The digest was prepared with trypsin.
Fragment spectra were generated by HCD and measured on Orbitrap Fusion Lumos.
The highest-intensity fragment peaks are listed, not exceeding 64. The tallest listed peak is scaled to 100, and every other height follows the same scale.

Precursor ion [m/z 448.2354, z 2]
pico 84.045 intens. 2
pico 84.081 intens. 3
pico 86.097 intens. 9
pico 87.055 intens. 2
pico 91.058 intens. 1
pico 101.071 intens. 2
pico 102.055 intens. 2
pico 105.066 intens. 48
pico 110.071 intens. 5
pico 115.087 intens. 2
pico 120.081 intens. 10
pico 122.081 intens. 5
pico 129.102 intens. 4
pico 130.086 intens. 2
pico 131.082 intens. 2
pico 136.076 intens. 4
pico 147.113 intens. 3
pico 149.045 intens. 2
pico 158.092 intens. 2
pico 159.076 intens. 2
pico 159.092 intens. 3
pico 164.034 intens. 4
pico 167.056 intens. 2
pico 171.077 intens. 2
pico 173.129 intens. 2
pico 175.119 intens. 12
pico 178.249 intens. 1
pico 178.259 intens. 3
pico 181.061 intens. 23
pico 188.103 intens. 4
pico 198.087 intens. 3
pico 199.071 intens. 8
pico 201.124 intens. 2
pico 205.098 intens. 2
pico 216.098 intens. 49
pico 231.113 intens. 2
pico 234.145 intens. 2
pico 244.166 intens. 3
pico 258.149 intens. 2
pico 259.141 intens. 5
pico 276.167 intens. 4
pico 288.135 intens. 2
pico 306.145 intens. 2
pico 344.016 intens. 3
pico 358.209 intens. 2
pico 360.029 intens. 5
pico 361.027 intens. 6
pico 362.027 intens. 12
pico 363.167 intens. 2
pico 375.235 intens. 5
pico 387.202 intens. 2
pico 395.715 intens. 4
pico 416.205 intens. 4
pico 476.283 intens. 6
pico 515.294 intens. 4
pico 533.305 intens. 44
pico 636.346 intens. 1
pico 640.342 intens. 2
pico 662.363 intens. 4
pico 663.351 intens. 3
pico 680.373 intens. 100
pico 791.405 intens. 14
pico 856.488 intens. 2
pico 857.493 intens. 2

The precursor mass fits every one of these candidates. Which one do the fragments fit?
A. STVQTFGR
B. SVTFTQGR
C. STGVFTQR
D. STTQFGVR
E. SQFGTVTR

E
b and y ion matches: 1 for A, 1 for B, 1 for C, 1 for D and 8 for E.

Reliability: very strong
Peak identities:
imm. Q-NH3: 84.05
imm. Q: 101.07
imm. F: 120.08
internal GT-CO: 131.08
y1-NH3: 158.09
internal GT: 159.08
internal TV-CO: 173.13
y1: 175.12
a2: 188.10
b2-H2O: 198.09
b2-NH3: 199.07
internal TV: 201.12
internal FG: 205.10
b2: 216.10
y5-H2O++: 258.15
y2-NH3: 259.14
y2: 276.17
internal FGT-H2O: 288.14
internal FGT: 306.15
y3-NH3: 358.21
b3: 363.17
y3: 375.24
y7-H2O++: 395.72
y4: 476.28
y5-H2O: 515.29
y5: 533.31
y6-H2O: 662.36
y6-NH3: 663.35
y6: 680.37
y7-NH3: 791.41